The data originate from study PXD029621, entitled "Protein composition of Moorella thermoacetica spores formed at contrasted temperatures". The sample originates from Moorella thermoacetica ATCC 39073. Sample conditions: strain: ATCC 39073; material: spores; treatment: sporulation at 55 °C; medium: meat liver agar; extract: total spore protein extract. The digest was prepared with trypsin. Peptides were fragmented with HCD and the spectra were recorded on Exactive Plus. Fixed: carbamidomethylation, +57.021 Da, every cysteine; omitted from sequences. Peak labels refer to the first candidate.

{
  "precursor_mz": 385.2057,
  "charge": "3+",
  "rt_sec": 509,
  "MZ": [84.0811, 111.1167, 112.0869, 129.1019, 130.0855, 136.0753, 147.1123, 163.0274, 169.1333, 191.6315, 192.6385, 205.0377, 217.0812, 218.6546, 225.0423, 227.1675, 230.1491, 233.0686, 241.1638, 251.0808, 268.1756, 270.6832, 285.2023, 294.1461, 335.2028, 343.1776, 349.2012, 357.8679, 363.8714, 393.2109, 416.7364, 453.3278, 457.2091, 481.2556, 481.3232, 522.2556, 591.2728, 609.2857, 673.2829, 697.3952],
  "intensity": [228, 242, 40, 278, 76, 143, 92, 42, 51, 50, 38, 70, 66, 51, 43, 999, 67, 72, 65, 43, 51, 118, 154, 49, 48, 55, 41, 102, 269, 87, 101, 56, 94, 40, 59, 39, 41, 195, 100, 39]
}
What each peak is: 147.1123 is y1, 294.1461 is y2, 457.2091 is y3, 673.2829 is y5, 285.2023 is b2, 191.6315 is b3(2+), 481.3232 is b4, 241.1638 is b4(2+), 697.3952 is b6, 349.2012 is b6(2+), 129.1019 is y1-18, 130.0855 is y1-17, 230.1491 is y2-64, 393.2109 is y3-64, 522.2556 is y4-64, 609.2857 is y5-64, 268.1756 is b2-17, 453.3278 is a4, 363.8714 is precursor-64(3+), 84.0811 is Imm-K-17, 112.0869 is Imm-R-17, 136.0753 is Imm-Y
What it could be:
1. RKPVSEYM(ox)K - near certain
Modified residues: oxidation on M8 | Formula: C50H84N14O15S | Intensity explained: 51% | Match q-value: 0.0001 | Protein's organism: Moorella thermoacetica | Observed mass: 1152.595 Da | Stretches of unproven order: R1-K2, S5-E6